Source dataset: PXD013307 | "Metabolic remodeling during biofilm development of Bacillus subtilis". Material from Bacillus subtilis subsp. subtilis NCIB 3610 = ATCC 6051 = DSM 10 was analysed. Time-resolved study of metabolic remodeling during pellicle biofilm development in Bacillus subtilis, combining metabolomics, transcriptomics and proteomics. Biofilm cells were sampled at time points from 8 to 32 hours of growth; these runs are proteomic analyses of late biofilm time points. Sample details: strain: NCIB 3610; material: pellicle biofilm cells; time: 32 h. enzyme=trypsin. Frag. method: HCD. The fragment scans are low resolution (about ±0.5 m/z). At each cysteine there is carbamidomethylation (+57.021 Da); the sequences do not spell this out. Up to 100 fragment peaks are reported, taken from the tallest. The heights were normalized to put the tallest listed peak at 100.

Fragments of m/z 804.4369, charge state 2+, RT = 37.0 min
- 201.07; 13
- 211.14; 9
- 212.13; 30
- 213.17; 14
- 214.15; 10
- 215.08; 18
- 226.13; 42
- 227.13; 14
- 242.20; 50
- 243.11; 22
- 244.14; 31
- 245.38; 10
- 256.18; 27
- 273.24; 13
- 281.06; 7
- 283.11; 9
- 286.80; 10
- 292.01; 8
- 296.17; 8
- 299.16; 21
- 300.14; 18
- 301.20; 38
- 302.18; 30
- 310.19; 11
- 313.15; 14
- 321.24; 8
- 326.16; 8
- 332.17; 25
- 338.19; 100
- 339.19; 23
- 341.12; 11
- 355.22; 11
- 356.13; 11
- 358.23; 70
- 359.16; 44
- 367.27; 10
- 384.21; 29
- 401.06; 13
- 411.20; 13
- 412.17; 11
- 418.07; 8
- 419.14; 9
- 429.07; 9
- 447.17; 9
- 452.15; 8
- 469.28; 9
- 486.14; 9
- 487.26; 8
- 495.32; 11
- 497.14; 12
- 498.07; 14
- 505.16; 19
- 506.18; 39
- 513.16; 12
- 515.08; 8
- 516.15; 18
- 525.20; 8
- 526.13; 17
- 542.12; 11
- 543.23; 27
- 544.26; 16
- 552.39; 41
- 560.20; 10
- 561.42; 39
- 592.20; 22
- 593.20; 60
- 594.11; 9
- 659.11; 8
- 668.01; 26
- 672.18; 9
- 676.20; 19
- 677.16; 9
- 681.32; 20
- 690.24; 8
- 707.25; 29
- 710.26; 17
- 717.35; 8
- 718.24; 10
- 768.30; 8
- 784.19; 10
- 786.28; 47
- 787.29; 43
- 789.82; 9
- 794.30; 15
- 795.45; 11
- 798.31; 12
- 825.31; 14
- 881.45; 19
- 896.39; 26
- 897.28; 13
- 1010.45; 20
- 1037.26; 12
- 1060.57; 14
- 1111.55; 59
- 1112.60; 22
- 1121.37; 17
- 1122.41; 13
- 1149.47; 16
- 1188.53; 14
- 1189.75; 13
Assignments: y3 +GKK = 332.17, y4 +Y = 495.32, y5 +G = 552.39, y6 +E = 681.32, y7 +L = 794.30, y8 +S = 881.45, y9 +E = 1010.45, y9 2+ = 506.18, y10 +T = 1111.55, b3 +AAI = 256.18, b4 +Q = 384.21, b4-NH3 = 367.27, a5 = 469.28, y10 isotope = 1112.60
Top candidate: AAIQLTESLEGYGKK (99%)
Modified residues: none
Mass error: +1.6 ppm
Explained intensity: 18%
Bond coverage: 10 of 14
Source protein: UDP-N-acetylmuramoyl-tripeptide--D-alanyl-D-alanine ligase (murF, P96613)
Location: 341-355
Species: Bacillus subtilis
Order taken from the database: A1-I3, G13-K15